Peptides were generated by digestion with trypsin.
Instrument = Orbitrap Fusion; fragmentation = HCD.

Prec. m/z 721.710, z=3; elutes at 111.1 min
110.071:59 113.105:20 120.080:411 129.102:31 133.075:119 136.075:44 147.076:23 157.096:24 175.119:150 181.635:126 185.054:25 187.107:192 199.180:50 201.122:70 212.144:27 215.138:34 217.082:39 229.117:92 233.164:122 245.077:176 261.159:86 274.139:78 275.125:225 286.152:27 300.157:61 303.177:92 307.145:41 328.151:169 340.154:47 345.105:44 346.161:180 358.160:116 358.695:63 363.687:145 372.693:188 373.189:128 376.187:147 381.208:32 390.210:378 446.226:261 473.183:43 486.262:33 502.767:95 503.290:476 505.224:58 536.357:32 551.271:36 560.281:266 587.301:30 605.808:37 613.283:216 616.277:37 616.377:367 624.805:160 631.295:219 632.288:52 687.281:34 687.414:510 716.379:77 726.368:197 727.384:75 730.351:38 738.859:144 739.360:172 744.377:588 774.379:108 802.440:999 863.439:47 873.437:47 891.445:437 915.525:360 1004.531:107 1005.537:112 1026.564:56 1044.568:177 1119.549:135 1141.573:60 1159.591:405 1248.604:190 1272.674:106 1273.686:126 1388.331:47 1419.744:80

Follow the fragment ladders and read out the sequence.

Precursor: m/z 721.710; charge: 3+; neutral mass: 2162.108 Da.

y ions, from the C-terminus, starting at water plus a proton (19.018):
y1 175.119: +156.101 = R
y2 303.177: +128.058 = Q
y3 390.210: +87.033 = S
y4 503.290: +113.080 = L/I
y5 616.377: +113.087 = L/I
y6 687.414: +71.037 = A
y7 802.440: +115.026 = D
y8 915.525: +113.085 = L/I
y9 1044.568: +129.043 = E
y10 1159.591: +115.023 = D
y11 1272.674: +113.083 = L/I
y12 1419.744: +147.070 = F
From the last y ion up to MH+: 743.37 = an unread stretch

b ions in order from the N-terminus, measured from a proton (1.007):
b2 275.125: +274.118 = a mass that would fit H + H
b3 346.161: +71.036 = A
b 631.295: +285.134 = perhaps E + R, or V + W (order unknown)
b 744.377: +113.082 = L/I
b 891.445: +147.068 = F
b 1004.531: +113.086 = L/I
b 1119.549: +115.018 = D
b 1248.604: +129.055 = E

What the steps support is [274.118]A[285.134]LFLDELDALLSQR; they leave the rest open. L is written for L/I.

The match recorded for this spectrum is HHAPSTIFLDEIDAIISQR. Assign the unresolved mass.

274.118 = HH (calculated 274.118)
285.134 = PST (calculated 285.132)
Total: 2162.112 Da calculated, 2162.108 Da from the precursor.

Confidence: confident
Interpreted peaks: [(110.071, "H immonium"), (120.080, "F immonium"), (175.119, "y1"), (201.122, "int IS"), (215.138, "int TI"), (217.082, "int DE-CO"), (229.117, "int LD"), (233.164, "int IF-CO"), (245.077, "int DE"), (261.159, "int IF"), (275.125, "b2"), (286.152, "y2-NH3"), (300.157, "int IDA"), (303.177, "y2"), (307.145, "b6-H2O++"), (328.151, "b3-H2O"), (346.161, "b3"), (358.160, "int LDE"), (363.687, "b7-H2O++"), (372.693, "b7++"), (376.187, "int FLD"), (390.210, "y3"), (446.226, "b8++"), (486.262, "y4-NH3"), (502.767, "b9++"), (503.290, "y4"), (551.271, "b10-H2O++"), (560.281, "b10++"), (613.283, "b6-H2O"), (616.377, "y5"), (624.805, "b11++"), (631.295, "b6"), (687.414, "y6"), (716.379, "a7"), (726.368, "b7-H2O"), (738.859, "b13++"), (739.360, "b13++ M+1"), (744.377, "b7"), (774.379, "b14++"), (802.440, "y7"), (873.437, "b8-H2O"), (891.445, "b8"), (915.525, "y8"), (1004.531, "b9"), (1005.537, "b9 M+1"), (1026.564, "y9-H2O"), (1044.568, "y9"), (1119.549, "b10"), (1141.573, "y10-H2O"), (1159.591, "y10"), (1248.604, "b11"), (1272.674, "y11"), (1273.686, "y11 M+1"), (1419.744, "y12")]